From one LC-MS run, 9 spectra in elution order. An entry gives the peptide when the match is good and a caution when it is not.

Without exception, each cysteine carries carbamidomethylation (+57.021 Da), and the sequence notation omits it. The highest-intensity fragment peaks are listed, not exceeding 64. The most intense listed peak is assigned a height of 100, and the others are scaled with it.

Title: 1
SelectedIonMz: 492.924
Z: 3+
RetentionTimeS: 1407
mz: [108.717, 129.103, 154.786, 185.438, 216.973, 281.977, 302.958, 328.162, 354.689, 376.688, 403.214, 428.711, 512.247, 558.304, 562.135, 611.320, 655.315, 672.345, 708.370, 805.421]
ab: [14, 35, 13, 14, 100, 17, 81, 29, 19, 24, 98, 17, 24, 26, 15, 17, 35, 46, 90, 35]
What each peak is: 328.162 is b6-NH3++, 354.689 is y6++, 376.688 is b7-NH3++, 403.214 is y7++, 512.247 is y4, 558.304 is b5, 611.320 is y5, 655.315 is b6-NH3, 672.345 is b6, 708.370 is y6, 805.421 is y7
Ranked matches:
* SRGEKNPPVYSSR, probable, 90%
Modified residues: none
From protein: MAX gene-associated protein (MGA, Q8IWI9)
Residues: 1382-1394
Neutral mass: 1475.750 Da

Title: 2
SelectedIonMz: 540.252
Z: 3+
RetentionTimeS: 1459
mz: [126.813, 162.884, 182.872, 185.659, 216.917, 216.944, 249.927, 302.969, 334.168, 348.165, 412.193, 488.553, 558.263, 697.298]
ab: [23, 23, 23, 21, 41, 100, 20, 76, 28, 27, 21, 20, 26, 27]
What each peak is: 348.165 is b7++, 412.193 is b9++, 558.263 is b6, 697.298 is y6
Ranked matches:
* SRADAGHAGVSANM[Oxidation]MK, possible, 45%
* SRADAGHAGVSANMM[Oxidation]K, possible, 45%
The fragments leave the site open.
From protein: Spindlin-1 (SPIN1, Q9Y657)
Residues: 13-28
Neutral mass: 1617.734 Da

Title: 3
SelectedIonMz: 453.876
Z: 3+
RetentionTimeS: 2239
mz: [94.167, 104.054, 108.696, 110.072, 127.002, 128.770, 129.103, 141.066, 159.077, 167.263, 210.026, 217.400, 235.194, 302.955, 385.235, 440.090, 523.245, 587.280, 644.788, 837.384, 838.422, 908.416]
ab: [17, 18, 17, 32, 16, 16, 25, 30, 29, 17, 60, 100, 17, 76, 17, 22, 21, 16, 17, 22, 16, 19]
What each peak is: 104.054 is Imm-M, 110.072 is Imm-H, 129.103 is y1-H2O, 159.077 is a2, 523.245 is y4, 587.280 is y12++, 644.788 is y13++, 837.384 is b10, 908.416 is y9
Ranked matches:
* ADAGHAGVSANMMK, probable, 90%
Modified residues: none
From protein: Spindlin-1 (SPIN1, Q9Y657)
Residues: 15-28
Neutral mass: 1358.606 Da

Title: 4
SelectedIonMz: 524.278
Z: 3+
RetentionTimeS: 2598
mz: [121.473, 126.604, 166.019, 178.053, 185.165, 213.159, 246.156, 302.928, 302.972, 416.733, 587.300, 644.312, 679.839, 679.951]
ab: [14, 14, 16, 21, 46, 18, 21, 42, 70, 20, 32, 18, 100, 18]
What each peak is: 185.165 is a2, 213.159 is b2, 246.156 is y2, 416.733 is y7++, 587.300 is y10++, 644.312 is y11++, 679.839 is y12++
Ranked matches:
* IVANPEDTRSLEAR, probable, 90%
Modified residues: none
From protein: Small ribosomal subunit protein uS15m (MRPS15, P82914)
Residues: 115-128
Neutral mass: 1569.812 Da

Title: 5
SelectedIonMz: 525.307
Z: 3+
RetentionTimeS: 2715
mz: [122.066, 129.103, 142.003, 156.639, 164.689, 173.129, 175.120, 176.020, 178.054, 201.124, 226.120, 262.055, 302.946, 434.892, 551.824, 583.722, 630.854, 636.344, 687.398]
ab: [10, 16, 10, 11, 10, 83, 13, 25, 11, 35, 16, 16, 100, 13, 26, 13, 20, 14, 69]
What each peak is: 173.129 is a2, 175.120 is y1, 201.124 is b2, 226.120 is int PQ, 551.824 is y9++, 630.854 is y11++, 636.344 is y5, 687.398 is y12++
Ranked matches:
* TVLASPQKIEGFKR, probable, 90%
Modified residues: none
From protein: S-adenosylmethionine decarboxylase proenzyme (AMD1, P17707)
Residues: 294-307
Neutral mass: 1572.899 Da

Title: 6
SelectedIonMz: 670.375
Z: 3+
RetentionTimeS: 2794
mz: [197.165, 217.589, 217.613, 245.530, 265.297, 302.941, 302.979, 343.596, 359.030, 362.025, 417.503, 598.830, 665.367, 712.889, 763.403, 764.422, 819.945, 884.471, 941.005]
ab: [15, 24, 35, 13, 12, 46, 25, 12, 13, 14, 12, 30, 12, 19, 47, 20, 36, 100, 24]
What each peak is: 598.830 is y11++, 712.889 is y13++, 763.403 is y14++, 819.945 is y15++, 884.471 is y16++, 941.005 is y17++
Ranked matches:
* KIEITVEPSQRPGTAINR, probable, 90%
Modified residues: none
From protein: TGF-beta-activated kinase 1 and MAP3K7-binding protein 3 (TAB3, Q8N5C8)
Residues: 365-382
Neutral mass: 2008.103 Da

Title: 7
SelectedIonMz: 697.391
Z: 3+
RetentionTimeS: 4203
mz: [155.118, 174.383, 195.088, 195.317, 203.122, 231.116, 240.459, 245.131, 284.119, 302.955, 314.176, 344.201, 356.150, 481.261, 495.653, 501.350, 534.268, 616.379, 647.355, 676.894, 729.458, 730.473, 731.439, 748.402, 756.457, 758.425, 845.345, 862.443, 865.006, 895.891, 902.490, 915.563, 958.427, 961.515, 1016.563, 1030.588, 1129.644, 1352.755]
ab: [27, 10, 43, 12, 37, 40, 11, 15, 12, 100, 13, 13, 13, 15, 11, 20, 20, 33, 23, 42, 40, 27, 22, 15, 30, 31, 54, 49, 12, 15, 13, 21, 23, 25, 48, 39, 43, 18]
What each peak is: 481.261 is b8++, 534.268 is b4, 647.355 is b5, 731.439 is y6, 748.402 is b6, 862.443 is b7, 961.515 is b8, 1016.563 is y9, 1129.644 is y10
Ranked matches:
* RVYDITNVLDGIDLVEKK, probable, 90%
Modified residues: none
From protein: Transcription factor E2F6 (E2F6, O75461)
Residues: 102-119
Neutral mass: 2089.151 Da
Probable second peptide in the scan: GHYTEGAELVDSVLDVVRK, charge 3, m/z 696.36; its peaks: 195.088 is b2, 501.350 is y4, 616.379 is y5, 845.345 is b8, 915.563 is y8, 958.427 is b9, 1030.588 is y9

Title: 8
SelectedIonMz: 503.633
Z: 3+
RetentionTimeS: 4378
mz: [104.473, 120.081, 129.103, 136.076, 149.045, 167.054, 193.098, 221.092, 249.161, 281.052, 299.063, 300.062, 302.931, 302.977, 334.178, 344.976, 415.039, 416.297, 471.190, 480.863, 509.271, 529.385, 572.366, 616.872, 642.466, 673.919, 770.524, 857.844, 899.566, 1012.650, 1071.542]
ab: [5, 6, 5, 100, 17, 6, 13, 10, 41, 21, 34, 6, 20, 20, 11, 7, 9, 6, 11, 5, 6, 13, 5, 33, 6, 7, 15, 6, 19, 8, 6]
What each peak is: 129.103 is y1-H2O, 136.076 is Imm-Y, 193.098 is int GY-CO, 221.092 is int GY, 249.161 is a2, 334.178 is b3, 416.297 is y3, 529.385 is y4, 616.872 is y10++, 642.466 is y5, 770.524 is y6, 899.566 is y7, 1012.650 is y8
Ranked matches:
* YLGYLEQLLRLK, confident, 99%
Modified residues: none
From protein: Alpha-S1-casein (CSN1S1, P02662)
Residues: 106-117
Neutral mass: 1507.877 Da

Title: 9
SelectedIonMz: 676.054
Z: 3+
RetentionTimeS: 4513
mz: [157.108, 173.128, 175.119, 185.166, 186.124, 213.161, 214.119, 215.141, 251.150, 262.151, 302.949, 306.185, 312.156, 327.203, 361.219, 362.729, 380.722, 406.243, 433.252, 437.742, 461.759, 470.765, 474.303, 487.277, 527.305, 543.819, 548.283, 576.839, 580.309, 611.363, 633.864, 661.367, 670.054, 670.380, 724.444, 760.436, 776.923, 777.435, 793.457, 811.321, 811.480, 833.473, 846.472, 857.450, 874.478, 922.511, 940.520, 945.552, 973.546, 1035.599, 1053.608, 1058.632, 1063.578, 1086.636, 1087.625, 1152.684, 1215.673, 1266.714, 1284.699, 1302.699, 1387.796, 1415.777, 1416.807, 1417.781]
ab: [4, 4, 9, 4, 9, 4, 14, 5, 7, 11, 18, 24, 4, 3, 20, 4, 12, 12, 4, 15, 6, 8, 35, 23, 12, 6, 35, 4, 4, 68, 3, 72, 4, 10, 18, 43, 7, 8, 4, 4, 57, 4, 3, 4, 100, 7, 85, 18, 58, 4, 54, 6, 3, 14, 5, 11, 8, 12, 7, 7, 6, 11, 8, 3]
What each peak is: 157.108 is y1-H2O, 175.119 is y1, 185.166 is int IV-CO, 186.124 is int VN-CO, 213.161 is int IV, 214.119 is int VN, 251.150 is int LH, 262.151 is y2, 306.185 is y5++, 327.203 is int IVN, 361.219 is y3, 362.729 is y6++, 380.722 is b6++, 406.243 is y7++, 433.252 is b3, 437.742 is b7++, 461.759 is y8-H2O++, 470.765 is y8++, 474.303 is y4, 487.277 is b8++, 527.305 is y9++, 543.819 is b9++, 548.283 is b4, 576.839 is y10++, 611.363 is y5, 633.864 is y11++, 661.367 is b5, 670.054 is prec-H2O+++, 670.380 is prec-NH3+++, 724.444 is y6, 760.436 is b6, 776.923 is b13++, 811.480 is y7, 833.473 is b14++, 857.450 is b7-NH3, 874.478 is b7, 922.511 is y8-H2O, 940.520 is y8, 945.552 is a8, 973.546 is b8, 1035.599 is y9-H2O, 1053.608 is y9, 1058.632 is a9, 1086.636 is b9, 1152.684 is y10, 1215.673 is b10, 1266.714 is y11, 1284.699 is b11-H2O, 1302.699 is b11, 1387.796 is a12, 1415.777 is b12
Ranked matches:
* RIYDIVNVLESLHLVSR, confident, 99%
Modified residues: none
From protein: Transcription factor E2F7 (E2F7, Q96AV8)
Residues: 185-201
Neutral mass: 2025.140 Da

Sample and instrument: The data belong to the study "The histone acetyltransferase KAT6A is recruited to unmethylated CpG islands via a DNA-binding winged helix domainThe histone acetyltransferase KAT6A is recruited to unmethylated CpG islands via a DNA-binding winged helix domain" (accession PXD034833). The sample comes from Homo sapiens. Sample details: strain: HEK293; material: cells; extract: FLAG immunoprecipitation. Proteins were proteolysed with trypsin. Spectra were acquired by HCD fragmentation; the instrument was Q Exactive HF.